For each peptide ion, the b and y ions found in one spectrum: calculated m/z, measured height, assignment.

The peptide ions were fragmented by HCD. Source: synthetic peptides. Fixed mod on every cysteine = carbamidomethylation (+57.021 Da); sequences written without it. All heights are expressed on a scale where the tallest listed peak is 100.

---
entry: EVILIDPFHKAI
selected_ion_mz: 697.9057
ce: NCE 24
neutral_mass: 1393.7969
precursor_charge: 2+
peaks:
- [132.102, 4, "y1"]
- [203.139, 5, "y2"]
- [229.118, 53, "b2"]
- [331.234, 22, "y3"]
- [342.202, 79, "b3"]
- [455.286, 64, "b4"]
- [468.293, 9, "y4"]
- [470.766, 5, "y8^2+"]
- [527.308, 18, "y9^2+"]
- [568.370, 18, "b5"]
- [583.850, 86, "y10^2+"]
- [596.840, 13, "b10^2+"]
- [632.358, 100, "b11^2+"]
- [683.397, 23, "b6"]
- [712.414, 86, "y6"]
- [827.441, 77, "y7"]
- [940.525, 70, "y8"]
- [1053.609, 66, "y9"]
- [1064.578, 19, "b9"]
- [1166.693, 32, "y10"]

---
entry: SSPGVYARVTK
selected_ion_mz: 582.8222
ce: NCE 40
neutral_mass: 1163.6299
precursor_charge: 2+
peaks:
- [147.113, 23, "y1"]
- [175.071, 17, "b2"]
- [248.160, 10, "y2"]
- [329.146, 6, "b4"]
- [347.229, 3, "y3"]
- [369.219, 4, "y6^2+"]
- [418.753, 3, "y7^2+"]
- [447.264, 6, "y8^2+"]
- [495.790, 94, "y9^2+"]
- [503.330, 7, "y4"]
- [539.306, 4, "y10^2+"]
- [574.367, 29, "y5"]
- [737.430, 100, "y6"]
- [836.499, 31, "y7"]
- [893.520, 96, "y8"]
- [990.573, 35, "y9"]

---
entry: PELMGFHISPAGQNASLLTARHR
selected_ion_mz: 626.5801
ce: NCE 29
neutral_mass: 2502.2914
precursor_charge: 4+
peaks:
- [175.119, 28, "y1"]
- [227.103, 59, "b2"]
- [340.187, 14, "b3"]
- [406.692, 55, "b7^2+"]
- [463.234, 25, "b8^2+"]
- [497.943, 22, "y14^3+"]
- [506.750, 28, "b9^2+"]
- [526.953, 7, "y15^3+"]
- [569.826, 7, "y10^2+"]
- [610.334, 21, "y17^3+"]
- [619.305, 10, "b12^2+"]
- [659.357, 17, "y18^3+"]
- [662.366, 10, "y12^2+"]
- [675.317, 23, "b6"]
- [678.364, 17, "y19^3+"]
- [683.335, 9, "b13^2+"]
- [697.884, 16, "y13^2+"]
- [722.045, 26, "y20^3+"]
- [731.381, 8, "b21^3+"]
- [746.411, 100, "y14^2+"]
- [759.739, 66, "y21^3+"]
- [789.927, 92, "y15^2+"]
- [802.753, 28, "y22^3+"]
- [812.376, 18, "b7"]
- [846.469, 32, "y16^2+"]

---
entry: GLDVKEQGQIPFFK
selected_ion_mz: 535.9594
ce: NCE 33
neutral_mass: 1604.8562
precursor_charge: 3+
peaks:
- [147.113, 11, "y1"]
- [171.113, 32, "b2"]
- [269.655, 8, "y4^2+"]
- [286.140, 15, "b3"]
- [294.181, 32, "y2"]
- [326.197, 1, "y5^2+"]
- [385.208, 3, "b4"]
- [385.706, 1, "b7^2+"]
- [414.217, 1, "b8^2+"]
- [441.250, 10, "y3"]
- [534.788, 1, "b10^2+"]
- [538.302, 100, "y4"]
- [611.335, 31, "y10^2+"]
- [642.346, 2, "b6"]
- [651.386, 14, "y5"]
- [660.869, 15, "y11^2+"]
- [718.383, 29, "y12^2+"]
- [770.404, 2, "b7"]
- [779.445, 2, "y6"]
- [827.426, 3, "b8"]
- [836.466, 13, "y7"]
- [955.484, 6, "b9"]
- [964.525, 9, "y8"]
- [1068.568, 1, "b10"]
- [1093.568, 15, "y9"]
- [1221.663, 3, "y10"]

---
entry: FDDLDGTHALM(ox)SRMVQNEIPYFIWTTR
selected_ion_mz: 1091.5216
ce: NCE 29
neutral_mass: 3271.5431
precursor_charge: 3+
peaks:
- [175.119, 5, "y1"]
- [263.103, 6, "b2"]
- [276.167, 4, "y2"]
- [377.214, 4, "y3"]
- [378.130, 29, "b3"]
- [491.214, 3, "b4"]
- [542.285, 8, "y8^2+"]
- [563.294, 8, "y4"]
- [606.241, 10, "b5"]
- [676.378, 5, "y5"]
- [764.310, 4, "b7"]
- [823.446, 6, "y6"]
- [853.387, 3, "b15^2+"]
- [901.369, 14, "b8"]
- [917.417, 7, "b16^2+"]
- [972.406, 17, "b9"]
- [974.438, 6, "b17^2+"]
- [986.509, 7, "y7"]
- [1038.959, 17, "b18^2+"]
- [1083.562, 100, "y8"]
- [1094.537, 10, "y17^2+"]
- [1095.501, 42, "b19^2+"]
- [1151.080, 12, "y18^2+"]
- [1186.598, 13, "y19^2+"]
- [1196.646, 11, "y9"]
- [1255.128, 10, "y20^2+"]
- [1325.689, 6, "y10"]
- [1334.162, 5, "y22^2+"]
- [1439.732, 8, "y11"]

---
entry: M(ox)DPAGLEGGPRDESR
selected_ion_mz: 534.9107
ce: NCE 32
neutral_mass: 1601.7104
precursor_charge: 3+
peaks:
- [175.119, 2, "y1"]
- [262.151, 10, "y2"]
- [263.070, 14, "b2"]
- [360.122, 2, "b3"]
- [380.191, 1, "y6^2+"]
- [391.194, 5, "y3"]
- [408.702, 1, "y7^2+"]
- [431.159, 1, "b4"]
- [437.212, 9, "y8^2+"]
- [501.734, 4, "y9^2+"]
- [506.221, 1, "y4"]
- [558.276, 3, "y10^2+"]
- [586.786, 28, "y11^2+"]
- [622.305, 27, "y12^2+"]
- [662.322, 5, "y5"]
- [670.831, 100, "y13^2+"]
- [728.345, 5, "y14^2+"]
- [873.417, 1, "y8"]
- [1002.460, 1, "y9"]

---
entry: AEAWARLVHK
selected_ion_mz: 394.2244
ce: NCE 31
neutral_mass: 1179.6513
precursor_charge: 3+
peaks:
- [147.113, 37, "y1"]
- [201.087, 54, "b2"]
- [272.124, 3, "b3"]
- [284.172, 26, "y2"]
- [362.235, 9, "y6^2+"]
- [383.240, 2, "y3"]
- [455.275, 26, "y7^2+"]
- [490.793, 100, "y8^2+"]
- [555.314, 35, "y9^2+"]
- [652.425, 2, "y5"]
- [723.462, 16, "y6"]
- [897.494, 1, "b8"]
- [909.542, 5, "y7"]

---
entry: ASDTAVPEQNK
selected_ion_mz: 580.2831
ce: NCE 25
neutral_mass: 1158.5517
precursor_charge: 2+
peaks:
- [147.113, 3, "y1"]
- [274.103, 3, "b3"]
- [375.151, 12, "b4"]
- [446.188, 25, "b5"]
- [545.257, 30, "b6"]
- [615.310, 100, "y5"]
- [714.378, 29, "y6"]
- [785.415, 11, "y7"]
- [1001.490, 3, "y9"]

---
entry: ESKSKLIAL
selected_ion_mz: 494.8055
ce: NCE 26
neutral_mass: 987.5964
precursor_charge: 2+
peaks:
- [132.102, 40, "y1"]
- [203.139, 100, "y2"]
- [217.082, 6, "b2"]
- [316.223, 7, "y3"]
- [386.768, 23, "y7^2+"]
- [393.740, 5, "b7^2+"]
- [429.258, 24, "b8^2+"]
- [430.284, 52, "y8^2+"]
- [432.209, 4, "b4"]
- [557.402, 9, "y5"]
- [560.304, 5, "b5"]
- [644.434, 31, "y6"]
- [673.388, 13, "b6"]
- [772.529, 16, "y7"]
- [786.472, 43, "b7"]
- [857.509, 17, "b8"]

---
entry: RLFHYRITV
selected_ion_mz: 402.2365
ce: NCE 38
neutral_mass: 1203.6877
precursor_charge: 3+
peaks:
- [110.071, 100, "imm H"]
- [118.086, 9, "y1"]
- [219.134, 5, "y2"]
- [270.192, 26, "b2"]
- [277.664, 6, "b4^2+"]
- [359.195, 1, "b5^2+"]
- [394.724, 1, "y6^2+"]
- [417.261, 49, "b3"]
- [437.246, 14, "b6^2+"]
- [488.319, 10, "y4"]
- [493.788, 1, "b7^2+"]
- [554.320, 21, "b4"]
- [651.382, 33, "y5"]
- [717.383, 6, "b5"]
- [788.441, 5, "y6"]
- [935.510, 1, "y7"]

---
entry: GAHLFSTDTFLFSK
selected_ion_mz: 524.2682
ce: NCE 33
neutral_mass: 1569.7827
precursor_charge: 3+
peaks:
- [147.113, 62, "y1"]
- [234.145, 60, "y2"]
- [266.125, 57, "b3"]
- [307.158, 14, "b6^2+"]
- [379.209, 55, "b4"]
- [381.213, 92, "y3"]
- [494.297, 100, "y4"]
- [526.277, 40, "b5"]
- [641.366, 73, "y5"]
- [742.413, 56, "y6"]
- [829.384, 23, "b8"]
- [857.440, 29, "y7"]

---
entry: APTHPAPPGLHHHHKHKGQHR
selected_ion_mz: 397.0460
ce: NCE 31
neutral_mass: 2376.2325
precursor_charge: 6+
peaks:
- [169.097, 14, "b2"]
- [175.119, 37, "y1"]
- [249.133, 3, "y4^2+"]
- [252.632, 13, "b5^2+"]
- [288.150, 7, "b6^2+"]
- [312.178, 5, "y2"]
- [313.180, 9, "y5^2+"]
- [343.193, 11, "y8^3+"]
- [381.710, 37, "y6^2+"]
- [385.203, 8, "b8^2+"]
- [388.880, 7, "y9^3+"]
- [407.204, 9, "b4"]
- [434.566, 19, "y10^3+"]
- [440.236, 4, "y3"]
- [445.757, 17, "y7^2+"]
- [480.252, 15, "y11^3+"]
- [497.258, 40, "y4"]
- [504.257, 30, "b5"]
- [514.286, 25, "y8^2+"]
- [536.954, 16, "y13^3+"]
- [569.305, 100, "y14^3+"]
- [582.816, 21, "y9^2+"]
- [601.656, 48, "y15^3+"]
- [625.353, 32, "y5"]
- [651.345, 25, "y10^2+"]
- [719.875, 11, "y11^2+"]
- [762.412, 26, "y6"]
- [776.417, 6, "y12^2+"]
- [804.928, 9, "y13^2+"]
- [853.454, 18, "y14^2+"]
- [890.507, 11, "y7"]
- [1027.566, 6, "y8"]

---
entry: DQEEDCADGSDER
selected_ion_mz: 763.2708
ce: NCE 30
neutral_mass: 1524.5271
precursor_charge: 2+
peaks:
- [175.119, 16, "y1"]
- [244.093, 100, "b2"]
- [304.162, 31, "y2"]
- [373.135, 46, "b3"]
- [419.188, 14, "y3"]
- [502.178, 17, "b4"]
- [506.221, 12, "y4"]
- [563.242, 52, "y5"]
- [617.205, 13, "b5"]
- [641.728, 6, "y11^2+"]
- [678.269, 64, "y6"]
- [749.306, 56, "y7"]
- [848.273, 7, "b7"]
- [909.337, 58, "y8"]
- [1024.364, 85, "y9"]
- [1153.406, 57, "y10"]
- [1282.449, 67, "y11"]